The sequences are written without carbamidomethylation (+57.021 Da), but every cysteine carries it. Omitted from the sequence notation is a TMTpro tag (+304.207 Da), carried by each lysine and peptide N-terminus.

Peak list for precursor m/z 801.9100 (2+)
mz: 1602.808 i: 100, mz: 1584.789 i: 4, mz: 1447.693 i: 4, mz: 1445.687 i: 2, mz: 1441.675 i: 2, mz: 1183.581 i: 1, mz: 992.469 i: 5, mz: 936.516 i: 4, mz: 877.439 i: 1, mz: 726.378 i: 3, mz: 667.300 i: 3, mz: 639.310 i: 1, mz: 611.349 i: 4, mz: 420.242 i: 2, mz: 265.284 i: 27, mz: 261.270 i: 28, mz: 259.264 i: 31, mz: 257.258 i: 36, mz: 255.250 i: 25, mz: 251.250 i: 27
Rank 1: DSCPLDCK - 0.90
Mods: only the fixed ones; Chemical formula: C54[13C]14H113N13[15N]4O22S2; Error: +1.0 ppm; Share of listed intensity explained: 40%; Cleavages seen: 4 of 7; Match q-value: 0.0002
Matched peaks:
mz: 1602.808 i: 100 label: parent, mz: 1584.789 i: 4 label: unknown, mz: 1447.693 i: 4 label: unknown, mz: 1445.687 i: 2 label: unknown, mz: 1441.675 i: 2 label: unknown, mz: 1183.581 i: 1 label: y7, mz: 992.469 i: 5 label: b6, mz: 936.516 i: 4 label: y5, mz: 877.439 i: 1 label: b5, mz: 726.378 i: 3 label: y3, mz: 667.300 i: 3 label: b3, mz: 639.310 i: 1 label: a3, mz: 611.349 i: 4 label: y2, mz: 420.242 i: 2 label: b1, mz: 265.284 i: 27 label: unknown, mz: 261.270 i: 28 label: unknown, mz: 259.264 i: 31 label: unknown, mz: 257.258 i: 36 label: unknown, mz: 255.250 i: 25 label: unknown, mz: 251.250 i: 27 label: unknown

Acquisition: Species: Cricetulus griseus. Conditions of this sample: run type: fraction series; strain: CHO-K1 GS; material: cells; extract: tryptic peptides, high pH reversed-phase fraction; fraction: fraction 2. Enzymatic digestion was performed using trypsin. The mass spectrometer used for acquisition was timsTOF Pro.